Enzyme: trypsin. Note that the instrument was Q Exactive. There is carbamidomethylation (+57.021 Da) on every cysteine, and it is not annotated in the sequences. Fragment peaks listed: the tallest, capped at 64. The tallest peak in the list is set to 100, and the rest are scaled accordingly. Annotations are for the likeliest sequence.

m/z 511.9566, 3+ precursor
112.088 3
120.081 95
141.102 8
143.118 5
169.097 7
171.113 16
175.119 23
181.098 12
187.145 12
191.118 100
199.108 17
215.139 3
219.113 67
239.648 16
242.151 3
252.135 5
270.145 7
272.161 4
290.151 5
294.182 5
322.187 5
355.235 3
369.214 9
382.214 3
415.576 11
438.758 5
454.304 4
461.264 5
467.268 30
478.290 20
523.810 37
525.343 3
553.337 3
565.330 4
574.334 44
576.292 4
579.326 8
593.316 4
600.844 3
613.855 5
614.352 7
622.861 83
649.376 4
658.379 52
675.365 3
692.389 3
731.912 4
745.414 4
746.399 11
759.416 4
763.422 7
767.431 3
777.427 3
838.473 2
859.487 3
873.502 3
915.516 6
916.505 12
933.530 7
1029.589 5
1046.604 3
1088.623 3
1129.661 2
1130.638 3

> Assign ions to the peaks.
175.119 → y1 +R
478.290 → y3 +FR
239.648 → y3(2+)
593.316 → y4 +D
692.389 → y5 +V
763.422 → y6 +A
382.214 → y6(2+)
438.758 → y7(2+) +I
933.530 → y8 +G
467.268 → y8(2+)
1046.604 → y9 +I
523.810 → y9(2+)
574.334 → y10(2+) +T
622.861 → y11(2+) +P
415.576 → y11(3+)
658.379 → y12(2+) +A
731.912 → y13(2+) +F
219.113 → b2 +AF
290.151 → b3 +A
461.264 → y3-NH3
576.292 → y4-NH3
675.365 → y5-NH3
745.414 → y6-H2O
746.399 → y6-NH3
859.487 → y7-NH3
915.516 → y8-H2O
916.505 → y8-NH3
1029.589 → y9-NH3
1129.661 → y10-H2O
1130.638 → y10-NH3
565.330 → y10-H2O(2+)
613.855 → y11-H2O(2+)
614.352 → y11-NH3(2+)
649.376 → y12-H2O(2+)
191.118 → a2
767.431 → prec(2+)
141.102 → int AP-CO
143.118 → int IG-CO
169.097 → int AP
171.113 → int IG
181.098 → int PT-H2O
187.145 → int TI-CO
199.108 → int PT
215.139 → int TI
242.151 → int GIA
252.135 → int APT-H2O
270.145 → int APT
272.161 → int TIG
355.235 → int IGIA
369.214 → int PTIG
553.337 → int PTIGIA
112.088 → imm(R-NH3)
120.081 → imm(F)

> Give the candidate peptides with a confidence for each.
- AFAPTIGIAVDFRR (prob. 99%)